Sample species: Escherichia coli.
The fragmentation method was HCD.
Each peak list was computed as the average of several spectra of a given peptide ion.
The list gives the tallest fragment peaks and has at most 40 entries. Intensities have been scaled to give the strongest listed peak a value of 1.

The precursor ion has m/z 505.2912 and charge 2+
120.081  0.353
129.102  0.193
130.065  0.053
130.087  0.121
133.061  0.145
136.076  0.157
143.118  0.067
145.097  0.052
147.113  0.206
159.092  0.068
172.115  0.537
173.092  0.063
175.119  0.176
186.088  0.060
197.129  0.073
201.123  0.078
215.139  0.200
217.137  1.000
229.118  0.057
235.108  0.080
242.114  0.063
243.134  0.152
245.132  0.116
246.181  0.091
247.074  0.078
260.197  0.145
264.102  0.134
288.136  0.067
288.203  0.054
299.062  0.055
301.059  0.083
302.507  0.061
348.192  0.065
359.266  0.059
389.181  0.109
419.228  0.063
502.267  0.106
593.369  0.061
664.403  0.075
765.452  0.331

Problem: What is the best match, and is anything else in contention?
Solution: {"MITASFLVK": "almost certain"}

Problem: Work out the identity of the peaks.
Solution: 120.081 -> imm(F), 129.102 -> y1-H2O, 130.087 -> y1-NH3, 145.097 -> TA-CO internal, 147.113 -> y1, 173.092 -> TA internal, 197.129 -> IT-H2O internal, 215.139 -> IT internal, 217.137 -> a2, 235.108 -> SF internal, 245.132 -> b2, 246.181 -> y2, 348.192 -> SFL internal, 359.266 -> y3, 419.228 -> ASFL internal, 593.369 -> y5, 664.403 -> y6, 765.452 -> y7

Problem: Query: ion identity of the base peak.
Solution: m/z 217.137 corresponds to a2, i.e. the first 2 residues (MI), charge 1+, minus CO.

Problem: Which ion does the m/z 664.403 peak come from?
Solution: Peak at m/z 664.403, assigned y6: the last 6 residues (ASFLVK), charge 1+.

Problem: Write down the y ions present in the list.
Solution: y1, y2, y3, y5, y6 and y7.